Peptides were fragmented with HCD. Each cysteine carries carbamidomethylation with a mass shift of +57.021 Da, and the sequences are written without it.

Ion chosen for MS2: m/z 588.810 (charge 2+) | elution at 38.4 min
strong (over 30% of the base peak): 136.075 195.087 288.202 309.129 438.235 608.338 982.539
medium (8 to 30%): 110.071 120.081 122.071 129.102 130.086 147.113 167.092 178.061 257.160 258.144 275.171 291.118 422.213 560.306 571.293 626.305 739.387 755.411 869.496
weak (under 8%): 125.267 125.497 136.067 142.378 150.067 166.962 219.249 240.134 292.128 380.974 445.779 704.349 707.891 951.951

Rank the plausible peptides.
GHNLFGIYQK (high, 99%)

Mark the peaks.
y1 147.113, y2 275.171, y3 438.235, y5 608.338, y6 755.411, y8 982.539, y9++ 560.306, b2 195.087, b3 309.129, b4 422.213, b6 626.305, b7 739.387, y1-H2O 129.102, y1-NH3 130.086, y2-H2O 257.160, y2-NH3 258.144, b3-H2O 291.118, a2 167.092, YQ internal 292.128, imm(H) 110.071, imm(F) 120.081, imm(Y) 136.075

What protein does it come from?
Intelectin-1 (ITLN1, Q8WWA0), residues 180 to 189 (other genes whose proteins hold it: 1).

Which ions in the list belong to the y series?
y1, y2, y3, y5, y6, y8 and y9.

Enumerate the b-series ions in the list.
b2, b3, b4, b6 and b7.